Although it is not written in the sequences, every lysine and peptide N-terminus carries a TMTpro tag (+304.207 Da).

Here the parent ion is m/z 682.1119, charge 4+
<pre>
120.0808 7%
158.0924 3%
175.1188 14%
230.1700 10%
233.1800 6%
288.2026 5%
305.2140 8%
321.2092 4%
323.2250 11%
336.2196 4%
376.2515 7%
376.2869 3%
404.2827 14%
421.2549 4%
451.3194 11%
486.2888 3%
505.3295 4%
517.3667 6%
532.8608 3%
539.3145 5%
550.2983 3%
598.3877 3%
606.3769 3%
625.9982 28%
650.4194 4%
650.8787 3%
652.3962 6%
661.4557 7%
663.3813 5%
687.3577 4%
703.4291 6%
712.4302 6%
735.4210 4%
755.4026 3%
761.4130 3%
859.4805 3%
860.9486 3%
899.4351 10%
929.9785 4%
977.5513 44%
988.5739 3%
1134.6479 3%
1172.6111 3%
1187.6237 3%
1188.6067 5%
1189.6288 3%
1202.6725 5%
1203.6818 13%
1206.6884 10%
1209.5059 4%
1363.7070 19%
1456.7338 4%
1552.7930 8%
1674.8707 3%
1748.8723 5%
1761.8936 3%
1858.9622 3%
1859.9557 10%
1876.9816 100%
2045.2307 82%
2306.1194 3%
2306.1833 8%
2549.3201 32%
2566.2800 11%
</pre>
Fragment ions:
977.55: y8
626.00: y16(3+)
175.12: y1
404.28: b1
305.21: cleaved tag
120.08: immonium F
663.38: y5
1748.87: b13
505.33: b2
929.98: y16-NH3(2+)
421.25: y3
687.36: internal PARSFQ
735.42: b4
550.30: y4
1761.89: y15-NH3
859.48: y7-NH3
1189.63: y10
1172.61: y10-NH3
158.09: y1-NH3
1858.96: y16-NH3
606.38: b3
376.29: a1
Putative IDs:
1. VTTEDPARSFQPDTGRIEVFR, 0.99
Mods: only the fixed ones | Molecular formula: C113[13C]7H190N32[15N]2O38 | Theoretical neutral mass: 2724.4156 Da | Precursor mass error: +1.1 ppm | Share of listed intensity explained: 27% | Backbone bonds with an ion: 11 of 20 | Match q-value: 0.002

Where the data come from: The sample analysed here came from Mus musculus. enzyme=trypsin. Spectrometer: Orbitrap Fusion Lumos.